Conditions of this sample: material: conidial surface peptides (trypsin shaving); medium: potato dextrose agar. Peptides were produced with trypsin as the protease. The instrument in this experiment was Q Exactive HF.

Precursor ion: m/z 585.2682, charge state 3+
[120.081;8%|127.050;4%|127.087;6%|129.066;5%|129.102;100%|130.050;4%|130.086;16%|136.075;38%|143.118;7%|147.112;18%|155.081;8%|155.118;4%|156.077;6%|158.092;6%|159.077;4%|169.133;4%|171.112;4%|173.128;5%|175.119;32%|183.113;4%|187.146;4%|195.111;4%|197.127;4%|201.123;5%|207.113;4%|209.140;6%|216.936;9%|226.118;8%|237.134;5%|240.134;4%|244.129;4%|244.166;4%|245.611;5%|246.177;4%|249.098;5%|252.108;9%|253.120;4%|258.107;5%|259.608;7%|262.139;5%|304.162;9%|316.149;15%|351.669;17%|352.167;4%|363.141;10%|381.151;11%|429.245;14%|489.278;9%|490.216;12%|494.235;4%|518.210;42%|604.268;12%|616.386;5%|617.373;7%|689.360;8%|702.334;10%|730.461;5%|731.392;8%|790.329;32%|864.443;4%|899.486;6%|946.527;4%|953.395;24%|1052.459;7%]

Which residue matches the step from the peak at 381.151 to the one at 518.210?
The separation is 137.059, consistent with histidine (H) at residue mass 137.059.

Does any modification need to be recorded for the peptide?
None.

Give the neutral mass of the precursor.
By the relation M = (m/z − 1.00728) × 3, M is 1752.783 Da.

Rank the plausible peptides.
{"HNEHIAVYGEGNEER": "99%"}

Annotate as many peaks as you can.
518.210 b4, 136.075 immonium Y, 790.329 y7, 175.119 y1, 953.395 y8, 351.669 b6^2, 316.149 b5^2, 490.216 a4, 604.268 y5, 381.151 b3, 702.334 b6, 363.141 b3-H2O, 304.162 y2, 252.108 b2, 143.118 internal-AV-CO, 1052.459 y9, 259.608 b4^2, 158.092 y1-NH3, 171.112 internal-AV, 494.235 internal-NEHI

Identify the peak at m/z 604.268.
The peak at m/z 604.268 belongs to y5, i.e. the last 5 residues (GNEER), charge 1+.